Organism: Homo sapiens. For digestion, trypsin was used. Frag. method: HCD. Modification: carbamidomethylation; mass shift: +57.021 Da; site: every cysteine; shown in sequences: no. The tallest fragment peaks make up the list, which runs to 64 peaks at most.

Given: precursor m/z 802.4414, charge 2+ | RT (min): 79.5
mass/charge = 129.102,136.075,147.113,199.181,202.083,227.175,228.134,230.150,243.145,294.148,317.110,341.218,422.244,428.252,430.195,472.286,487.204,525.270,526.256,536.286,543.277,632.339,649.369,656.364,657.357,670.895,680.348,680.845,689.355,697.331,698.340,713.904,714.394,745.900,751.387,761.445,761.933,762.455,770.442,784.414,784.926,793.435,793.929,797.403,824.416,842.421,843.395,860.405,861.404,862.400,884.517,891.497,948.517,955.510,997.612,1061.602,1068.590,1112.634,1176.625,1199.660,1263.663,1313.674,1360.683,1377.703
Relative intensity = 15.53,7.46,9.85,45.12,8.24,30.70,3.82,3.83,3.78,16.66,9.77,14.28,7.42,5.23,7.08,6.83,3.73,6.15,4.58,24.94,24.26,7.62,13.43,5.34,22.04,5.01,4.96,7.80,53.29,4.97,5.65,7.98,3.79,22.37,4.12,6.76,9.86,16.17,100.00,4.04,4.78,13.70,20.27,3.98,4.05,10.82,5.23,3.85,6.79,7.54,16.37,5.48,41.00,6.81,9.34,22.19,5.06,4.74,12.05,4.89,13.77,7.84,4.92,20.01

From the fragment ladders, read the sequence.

Taking the precursor at m/z 802.4414 with its charge of 2+, we get a neutral mass of 1602.868 Da.

y fragments, read from the C-terminus, starting with one water and one proton (19.018):
y1 147.113: +128.095 = K
y2 294.148: +147.035 = M(+15.99)
y3 422.244: +128.096 = K
y4 536.286: +114.042 = N
y5 649.369: +113.083 = L/I
y6 762.455: +113.086 = L/I
y7 891.497: +129.042 = E
y8 948.517: +57.020 = G
y9 1061.602: +113.085 = L/I
y10 1176.625: +115.023 = D
y11 1263.663: +87.038 = S
y12 1377.703: +114.040 = N
Interval from the last y ion to the full peptide (MH+): 226.17 = possibly L/I + L/I

b series, reading in from the N-terminus, initial value a proton (1.007):
b2 227.175: +226.168 = possibly L/I + L/I
b3 341.218: +114.043 = N
b4 428.252: +87.034 = S
b5 543.277: +115.025 = D
b6 656.364: +113.087 = L/I
b8 842.421: +186.057 = a mass that would fit A + D, or E + G
b9 955.510: +113.089 = L/I
b10 1068.590: +113.080 = L/I

These singly charged ions give only part of the sequence: [gap 226.168]NSDLGELLNKM[Oxidation]K. L = Leu or Ile.

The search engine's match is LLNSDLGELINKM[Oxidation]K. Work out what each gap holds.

226.168 Da is LL, whose residues add up to 226.168.
The peptide's calculated mass is 1602.865 Da.

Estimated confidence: 99%
Fragment matches:
y1-H2O: 129.102
y1: 147.113
a2: 199.181
internal NS: 202.083
b2: 227.175
internal LN: 228.134
y2-CH4SO: 230.150
internal NK: 243.145
y2: 294.148
internal NSD: 317.110
b3: 341.218
y3: 422.244
b4: 428.252
internal LNSD: 430.195
y4-CH4SO: 472.286
b5-H2O: 525.270
b5-NH3: 526.256
y4: 536.286
b5: 543.277
y11++: 632.339
y5: 649.369
b6: 656.364
y12-CH4SO++: 657.357
y12-H2O++: 680.348
y12-NH3++: 680.845
y12++: 689.355
y13++: 745.900
y6: 762.455
precursor-CH4SO++: 770.442
precursor-H2O++: 793.435
precursor-NH3++: 793.929
b8-H2O: 824.416
b8: 842.421
y8-CH4SO: 884.517
y7: 891.497
y8: 948.517
b9: 955.510
y9: 1061.602
b10: 1068.590
y10-CH4SO: 1112.634
y10: 1176.625
y11-CH4SO: 1199.660
y11: 1263.663
y12-NH3: 1360.683
y12: 1377.703